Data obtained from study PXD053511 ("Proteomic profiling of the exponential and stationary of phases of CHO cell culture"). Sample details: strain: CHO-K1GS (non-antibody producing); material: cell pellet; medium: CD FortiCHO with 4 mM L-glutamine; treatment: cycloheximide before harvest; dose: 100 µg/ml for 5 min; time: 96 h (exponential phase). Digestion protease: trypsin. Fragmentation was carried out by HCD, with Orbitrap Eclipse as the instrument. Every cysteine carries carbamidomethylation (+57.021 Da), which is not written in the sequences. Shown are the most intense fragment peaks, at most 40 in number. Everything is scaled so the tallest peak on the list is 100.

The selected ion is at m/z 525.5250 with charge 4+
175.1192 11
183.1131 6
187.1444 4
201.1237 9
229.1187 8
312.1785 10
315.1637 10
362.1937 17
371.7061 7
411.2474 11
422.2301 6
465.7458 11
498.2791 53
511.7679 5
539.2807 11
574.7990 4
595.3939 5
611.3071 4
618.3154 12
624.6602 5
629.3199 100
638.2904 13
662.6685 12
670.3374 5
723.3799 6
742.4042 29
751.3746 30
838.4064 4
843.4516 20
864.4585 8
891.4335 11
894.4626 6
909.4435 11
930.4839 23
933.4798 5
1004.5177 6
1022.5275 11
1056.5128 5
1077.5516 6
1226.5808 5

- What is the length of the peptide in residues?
  19 residues long.

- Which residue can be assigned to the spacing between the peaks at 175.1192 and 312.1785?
  The gap comes to 137.0593. The residue that fits is histidine (H), residue mass 137.0589.

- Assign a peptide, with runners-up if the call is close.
  LDNTHGIISAFSTIMSVHR
Confidence: firm, 99%
Not ruled out: n/a

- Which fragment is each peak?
  629.3199 [y5] | 498.2791 [y4] | 751.3746 [b7] | 742.4042 [y6] | 930.4839 [y8] | 843.4516 [y7] | 638.2904 [b6] | 662.6685 [y18(3+)] | 618.3154 [y11(2+)] | 175.1192 [y1] | 1022.5275 [b10] | 465.7458 [y8(2+)] | 539.2807 [y9(2+)] | 411.2474 [y3] | 312.1785 [y2] | 315.1637 [y5(2+)] | 201.1237 [a2] | 864.4585 [b8] | 229.1187 [b2] | 371.7061 [y6(2+)] | 422.2301 [y7(2+)] | 1004.5177 [b10-18] | 894.4626 [b17(2+)] | 1077.5516 [y9] | 723.3799 [a7] | 933.4798 [b9-18] | 670.3374 [b13-18(2+)] | 511.7679 [b10(2+)] | 611.3071 [y5-18] | 574.7990 [y10(2+)]

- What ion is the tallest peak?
  Peak at m/z 629.3199, assigned y5: the last 5 residues (MSVHR), charge 1+.

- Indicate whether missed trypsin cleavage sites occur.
  No missed cleavages.